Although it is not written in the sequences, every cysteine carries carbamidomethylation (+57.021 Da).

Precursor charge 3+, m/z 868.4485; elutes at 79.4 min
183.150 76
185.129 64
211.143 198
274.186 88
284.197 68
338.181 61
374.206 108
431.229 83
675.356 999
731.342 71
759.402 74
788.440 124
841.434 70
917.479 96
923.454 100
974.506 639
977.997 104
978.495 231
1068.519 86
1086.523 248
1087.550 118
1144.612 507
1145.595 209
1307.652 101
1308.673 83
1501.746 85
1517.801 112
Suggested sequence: YGK(+114.04)SPYLYPLYGLGELPQGFAR
Confidence: strong
Competing matches: none close
Mods: a diglycine remnant of ubiquitin on K3; Elemental formula: C124H179N29O33; Error: +0.6 ppm; Matched intensity: 75%; Cleavages seen: 8 of 21; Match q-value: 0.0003; Observed mass: 2602.324 Da; Stretches of unproven order: Y1-L7, P9-L10, G12-L13, P17-R22
Annotated peaks:
- 183.150: internal PL-CO
- 211.143: internal PL
- 338.181: y(6)++
- 374.206: internal PYL
- 431.229: internal PLYG
- 675.356: y(6)+
- 759.402: y(14)++
- 788.440: y(7)+
- 917.479: y(8)+
- 923.454: b(7)+
- 974.506: y(9)+
- 1068.519: b(8)-H2O+
- 1086.523: b(8)+
- 1144.612: y(11)+
- 1307.652: y(12)+
- 1517.801: y(14)+

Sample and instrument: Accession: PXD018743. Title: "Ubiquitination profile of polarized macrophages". organism=Mus musculus. Conditions of this sample: material: macrophages; treatment: vehicle (PBS); extract: K-ε-GG ubiquitin remnant peptide enrichment. Protein cleavage by trypsin. Data were collected with HCD fragmentation on Q Exactive.